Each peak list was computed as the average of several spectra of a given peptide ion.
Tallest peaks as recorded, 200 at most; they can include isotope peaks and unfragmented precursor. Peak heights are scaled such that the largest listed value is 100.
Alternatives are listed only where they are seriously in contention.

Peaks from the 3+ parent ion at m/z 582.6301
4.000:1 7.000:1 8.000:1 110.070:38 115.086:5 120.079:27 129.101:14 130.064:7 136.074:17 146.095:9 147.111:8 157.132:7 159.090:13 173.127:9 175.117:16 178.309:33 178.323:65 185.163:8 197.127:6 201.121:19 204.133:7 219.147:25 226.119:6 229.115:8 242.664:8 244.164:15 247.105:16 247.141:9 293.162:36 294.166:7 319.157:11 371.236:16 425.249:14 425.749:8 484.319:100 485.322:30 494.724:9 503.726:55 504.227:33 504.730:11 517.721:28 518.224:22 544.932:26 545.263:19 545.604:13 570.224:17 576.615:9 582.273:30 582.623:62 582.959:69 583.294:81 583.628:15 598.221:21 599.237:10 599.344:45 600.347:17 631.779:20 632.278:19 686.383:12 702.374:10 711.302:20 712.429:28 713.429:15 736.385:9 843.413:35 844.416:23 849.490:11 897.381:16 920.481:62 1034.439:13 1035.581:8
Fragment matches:
- immonium H, 110.070
- immonium Y, 136.074
- immonium W, 159.090
- internal PV, 197.127
- internal ID-CO, 201.121
- internal ID, 229.115
- y4 2+, 242.664
- a2, 247.105
- y7 2+, 425.249
- y7 2+ iso1, 425.749
- y4, 484.319
- y4 iso1, 485.322
- b8 2+, 517.721
- b8 2+ iso1, 518.224
- a5, 570.224
- p-H2O 3+, 576.615
- p 3+, 582.623
- p 3+ iso1, 582.959
- p 3+ iso2, 583.294
- p 3+ iso3, 583.628
- b5, 598.221
- y5, 599.344
- y5 iso1, 600.347
- b10 2+, 631.779
- b10 2+ iso1, 632.278
- b6, 711.302
- y6, 712.429
- y6 iso1, 713.429
- y12 2+, 736.385
- y7, 849.490
- b7, 897.381
- b8, 1034.439
Call: E[Glu->pyro-Glu]YADHIWHIDPVRL (99%)
PTMs: cyclisation to pyroglutamate on E1; Theoretical neutral mass: 1744.8685 Da; Explained intensity: 54%; Bond coverage: 7 of 13; From protein: Glycogen phosphorylase (glgP, P0AC86); Residues whose order the peaks leave open: E1-Y2, A3-H5, P11-L14

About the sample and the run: The sample was obtained from Escherichia coli. Ions fragmented via HCD.